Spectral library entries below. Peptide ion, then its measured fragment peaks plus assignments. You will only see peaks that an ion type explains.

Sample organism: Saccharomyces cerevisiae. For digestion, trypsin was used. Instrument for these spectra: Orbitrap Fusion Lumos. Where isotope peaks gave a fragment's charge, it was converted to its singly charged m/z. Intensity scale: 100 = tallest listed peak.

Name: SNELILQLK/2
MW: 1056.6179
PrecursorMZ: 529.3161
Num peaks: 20
185.056 21 b2-NH3
202.082 56 b2
260.197 22 y2
313.114 5 b3-H2O
314.098 30 b3-NH3
331.125 54 b3
355.235 21 int(ILQ)
356.219 9 int(ELI)
370.246 11 y3-H2O
371.229 12 y3-NH3
388.256 20 y3
427.183 16 b4-NH3
444.210 13 b4
468.319 10 int(LILQ)
501.340 75 y4
557.294 5 b5
614.425 100 y5
727.509 69 y6
838.542 4 y7-H2O
856.552 53 y7
Estimated confidence: secure

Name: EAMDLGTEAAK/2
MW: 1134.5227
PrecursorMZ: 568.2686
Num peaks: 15
183.076 17 b2-H2O
200.140 6 y2-H2O
201.087 22 b2
201.123 5 y2-NH3
218.150 14 y2
289.187 14 y3
314.117 27 b3-H2O
418.231 8 y4
429.144 26 b4-H2O
519.278 13 y5
576.300 100 y6
689.384 43 y7
786.400 11 y8-H2O
804.411 76 y8
935.452 42 y9
Estimated confidence: secure

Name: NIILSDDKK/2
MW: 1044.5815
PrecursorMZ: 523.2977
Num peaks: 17
183.113 10 int(LS-H2O)
199.181 7 int(II-CO)
200.140 99 a2
201.124 3 int(LS)
227.176 3 int(II)
228.135 43 b2
244.130 5 y4-H2O++
275.208 14 y2
341.219 13 b3
390.235 3 y3
409.734 3 y7++
505.259 3 y4
592.296 30 y5
687.367 5 y6-H2O
705.380 57 y6
800.454 7 y7-H2O
818.463 100 y7
Estimated confidence: secure

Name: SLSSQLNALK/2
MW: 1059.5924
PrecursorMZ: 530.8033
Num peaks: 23
183.113 1 b2-H2O
201.124 24 b2
216.098 1 int(SQ)
228.135 1 int(LN)
260.198 6 y2
270.146 2 b3-H2O
288.156 3 b3
299.172 4 int(LNA)
303.131 2 int(SSQ)
331.235 6 y3
357.178 1 b4-H2O
416.216 1 int(LSSQ)
421.741 2 y8-H2O++
428.252 2 y4-NH3
445.278 9 y4
558.362 12 y5
669.394 3 y6-NH3
686.421 8 y6
756.426 1 y7-NH3
773.453 20 y7
842.474 4 y8-H2O
843.459 5 y8-NH3
860.485 100 y8
Estimated confidence: secure

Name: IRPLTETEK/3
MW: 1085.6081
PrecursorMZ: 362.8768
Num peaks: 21
253.166 100 b2-NH3
258.145 32 y2-H2O
270.192 51 b2
276.156 15 y2
339.250 24 a3
367.246 15 b3
377.204 42 y3
452.335 51 a4
478.265 6 y8-H2O++
480.330 77 b4
488.236 38 y4-H2O
506.247 28 y4
553.382 5 a5
563.368 26 b5-H2O
581.379 5 b5
589.284 6 y5-H2O
607.295 25 y5
692.409 3 b6-H2O
710.419 8 b6
720.378 5 y6
973.533 14 y8
Estimated confidence: secure